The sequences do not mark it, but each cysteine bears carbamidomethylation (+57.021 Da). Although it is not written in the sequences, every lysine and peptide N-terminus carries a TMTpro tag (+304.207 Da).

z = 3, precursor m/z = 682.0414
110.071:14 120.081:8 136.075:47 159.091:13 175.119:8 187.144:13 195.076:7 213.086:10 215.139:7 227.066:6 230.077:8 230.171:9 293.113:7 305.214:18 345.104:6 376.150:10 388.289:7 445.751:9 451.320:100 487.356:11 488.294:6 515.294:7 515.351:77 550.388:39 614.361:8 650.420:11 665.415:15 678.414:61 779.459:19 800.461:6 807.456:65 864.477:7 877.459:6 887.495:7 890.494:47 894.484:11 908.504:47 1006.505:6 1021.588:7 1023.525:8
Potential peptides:
#1 PLYETIEDNDVK, 99%
Mods: only the fixed ones; Mass error: +0.1 ppm; Share of listed intensity explained: 82%; Cleavages seen: 10 of 11; Species: Homo sapiens; Observed mass: 2043.102 Da; Order taken from the database: P1-L2
Labelled peaks: 451.320 -> y(1), 550.388 -> y(2), 665.415 -> y(3), 779.459 -> y(4), 894.484 -> y(5), 1023.525 -> y(6), 515.351 -> b(2), 678.414 -> b(3), 807.456 -> b(4), 908.504 -> b(5), 1021.588 -> b(6), 877.459 -> y(5)-NH3, 1006.505 -> y(6)-NH3, 890.494 -> b(5)-H2O, 487.356 -> a(2), 650.420 -> a(3), 187.144 -> internal-TI-CO, 215.139 -> internal-TI, 230.077 -> internal-DN, 293.113 -> internal-YE, 345.104 -> internal-DND, 136.075 -> Imm-Y, 305.214 -> cleaved tag

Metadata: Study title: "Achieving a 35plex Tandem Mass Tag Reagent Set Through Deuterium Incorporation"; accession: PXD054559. Source species: Homo sapiens. The sample: material: cells. The enzyme used for digestion was trypsin. Dissociation method: HCD.